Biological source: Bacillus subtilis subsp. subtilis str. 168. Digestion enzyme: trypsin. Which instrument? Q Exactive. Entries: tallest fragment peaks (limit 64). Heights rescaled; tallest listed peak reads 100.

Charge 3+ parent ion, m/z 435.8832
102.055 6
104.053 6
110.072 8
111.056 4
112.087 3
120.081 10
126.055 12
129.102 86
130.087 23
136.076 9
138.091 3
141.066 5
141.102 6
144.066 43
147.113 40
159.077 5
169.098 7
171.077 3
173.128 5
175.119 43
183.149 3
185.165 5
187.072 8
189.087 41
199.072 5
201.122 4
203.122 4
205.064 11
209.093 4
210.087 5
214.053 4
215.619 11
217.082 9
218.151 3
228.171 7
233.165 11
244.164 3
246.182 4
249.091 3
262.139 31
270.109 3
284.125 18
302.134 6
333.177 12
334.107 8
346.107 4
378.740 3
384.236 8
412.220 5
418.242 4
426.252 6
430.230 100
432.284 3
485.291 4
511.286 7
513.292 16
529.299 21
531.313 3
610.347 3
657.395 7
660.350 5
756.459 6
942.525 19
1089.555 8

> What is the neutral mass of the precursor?
1304.628 Da, obtained as 3 × (m/z − 1.00728).

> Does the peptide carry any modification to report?
Yes, this peptide has oxidation on M3.

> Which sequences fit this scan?
1) DTM(ox)GEVKVPADK (prob. 0.99)

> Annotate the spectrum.
430.230: y4+; 129.102: y1-H2O+; 189.087: a2+; 147.113: y1+; 262.139: y2+; 130.087: y1-NH3+; 529.299: y5+; 942.525: y9+; 284.125: internal-PAD; 333.177: y3+; 205.064: internal-M(ox)G; 215.619: y4++; 217.082: b2+; 334.107: internal-M(ox)GE; 1089.555: y10+; 187.072: internal-GE; 228.171: internal-VK; 169.098: internal-PA; 657.395: y6+; 511.286: y5-H2O+; 102.055: imm(E); 104.053: imm(M); 141.102: internal-PA-CO; 756.459: y7+; 412.220: y4-H2O+; 199.072: b2-H2O+; 159.077: internal-GE-CO; 346.107: b3-H2O+; 249.091: internal-TM(ox)

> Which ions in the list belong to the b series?
b2.